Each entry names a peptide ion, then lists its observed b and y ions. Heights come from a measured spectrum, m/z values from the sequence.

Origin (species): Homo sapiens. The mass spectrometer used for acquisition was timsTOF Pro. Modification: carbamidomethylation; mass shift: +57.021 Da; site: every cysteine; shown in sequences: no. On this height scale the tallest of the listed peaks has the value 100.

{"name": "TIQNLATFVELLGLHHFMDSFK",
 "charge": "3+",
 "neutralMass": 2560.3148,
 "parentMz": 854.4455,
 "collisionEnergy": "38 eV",
 "mz_array": [1174.0988,381.2133,960.9875,1110.0696,666.3319,787.3952,343.1976,457.2405,996.5060,910.4636,609.7899,1331.6565,570.3246,1218.5724,496.2402,774.3491,1048.4669,911.4080],
 "intensity_array": [100,95,72,68,61,60,54,51,44,42,41,41,36,34,33,33,28,24],
 "ann": ["y20++","y3","y16++","y19++","y11++","y13++","b3","b4","y17++","y15++","y10++","y11","b5","y10","y4","y6","y8","y7"]}

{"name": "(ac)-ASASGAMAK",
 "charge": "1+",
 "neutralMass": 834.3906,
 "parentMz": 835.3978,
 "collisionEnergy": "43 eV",
 "mz_array": [359.1561,564.2810,618.2552,416.1776,635.3181,722.3502,487.2147],
 "intensity_array": [100,87,81,42,37,37,35],
 "ann": ["b4","y6","b7","b5","y7","y8","b6"]}

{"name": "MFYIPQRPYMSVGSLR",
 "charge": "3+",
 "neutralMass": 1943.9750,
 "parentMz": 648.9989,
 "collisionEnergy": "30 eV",
 "mz_array": [752.4086,695.8666,833.9403,1196.5922,555.2635,912.4608,1009.5135,780.3749,442.1795,907.4745],
 "intensity_array": [100,88,64,57,56,56,54,48,35,30],
 "ann": ["y13++","y12++","y14++","b9","b4","y8","y9","b6","b3","y15++"]}

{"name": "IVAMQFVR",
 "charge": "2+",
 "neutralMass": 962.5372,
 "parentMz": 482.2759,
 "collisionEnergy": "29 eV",
 "mz_array": [850.4604,284.1969,789.4327,680.3549,549.3143,751.3920,421.2558,274.1874],
 "intensity_array": [100,67,60,57,56,53,52,50],
 "ann": ["y7","b3","b7","y5","y4","y6","y3","y2"]}

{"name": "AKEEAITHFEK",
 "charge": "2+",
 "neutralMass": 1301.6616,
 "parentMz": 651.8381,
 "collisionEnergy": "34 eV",
 "mz_array": [1103.5367,661.3304,276.1554,774.4145,329.1819,529.2617,560.2827,974.4942,458.2245,845.4516],
 "intensity_array": [100,69,68,59,57,51,51,48,29,22],
 "ann": ["y9","y5","y2","y6","b3","b5","y4","y8","b4","y7"]}

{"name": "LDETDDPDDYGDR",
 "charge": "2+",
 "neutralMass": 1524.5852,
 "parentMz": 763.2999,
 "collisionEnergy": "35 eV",
 "mz_array": [625.2576,347.1674,1297.4814,510.2307,689.2625,740.2845,574.2355,358.1609,952.3643,1168.4388,837.3373,1067.3912,901.3422,1412.5084],
 "intensity_array": [100,98,94,91,83,76,72,54,49,46,45,43,39,38],
 "ann": ["y5","y3","y11","y4","b6","y6","b5","b3","y8","y10","y7","y9","b8","y12"]}

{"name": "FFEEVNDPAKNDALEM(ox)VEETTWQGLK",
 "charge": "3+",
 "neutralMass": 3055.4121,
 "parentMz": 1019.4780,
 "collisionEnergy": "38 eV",
 "mz_array": [933.9144,1381.6449,795.8754,739.3333,732.4039,1091.5367,317.2183,553.2293,669.3239,1049.4574,860.3967,1337.6406,790.3873,1190.6052,652.2977,766.3406,1406.6223,833.4516,1047.9698,631.3562,733.8452,424.1867,962.4942,445.2769,1088.5332],
 "intensity_array": [100,69,65,65,56,51,47,47,47,47,44,42,41,41,40,39,38,36,35,34,31,19,17,11,5],
 "ann": ["b16++","y24++","b14++","b13++","y6","y9","y3","b4","y11++","b9","b15++","y11","y13++","y10","b5","b6","b12","y7","b18++","y5","y12++","b3","y8","y4","y19++"]}

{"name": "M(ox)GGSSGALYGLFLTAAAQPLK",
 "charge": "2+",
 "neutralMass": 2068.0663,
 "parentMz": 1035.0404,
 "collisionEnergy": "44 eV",
 "mz_array": [357.2496,698.4196,556.3453,677.2923,897.3771,1633.9312,799.4672,840.3557,912.5513,1229.7252,1392.7886],
 "intensity_array": [100,97,79,79,75,74,72,70,54,48,44],
 "ann": ["y3","y7","y5","b8","b10","y16","y8","b9","y9","y12","y13"]}

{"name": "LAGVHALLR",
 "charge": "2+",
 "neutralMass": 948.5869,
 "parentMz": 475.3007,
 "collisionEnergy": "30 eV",
 "mz_array": [765.4730,609.3831,836.5101,472.3242,242.1499,708.4515,401.2871,478.2773,549.3143,662.3984],
 "intensity_array": [100,70,67,64,55,55,51,34,34,33],
 "ann": ["y7","y5","y8","y4","b3","y6","y3","b5","b6","b7"]}

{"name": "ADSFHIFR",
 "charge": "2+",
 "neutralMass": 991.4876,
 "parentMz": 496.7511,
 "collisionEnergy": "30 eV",
 "mz_array": [572.3303,719.3987,806.4308,558.2307,274.1034,322.1874,921.4577,435.2714,818.3832,421.1718,671.3148],
 "intensity_array": [100,49,36,31,30,27,27,10,10,6,5],
 "ann": ["y4","y5","y6","b5","b3","y2","y7","y3","b7","b4","b6"]}

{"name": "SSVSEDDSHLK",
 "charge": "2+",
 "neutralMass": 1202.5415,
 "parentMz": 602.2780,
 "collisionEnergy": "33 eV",
 "mz_array": [484.2878,599.3148,714.3417,397.2558,1029.4847,1057.4432,944.3592,843.3843,930.4163,605.2413],
 "intensity_array": [100,95,95,92,81,81,77,68,59,57],
 "ann": ["y4","y5","y6","y3","y9","b10","b9","y7","y8","b6"]}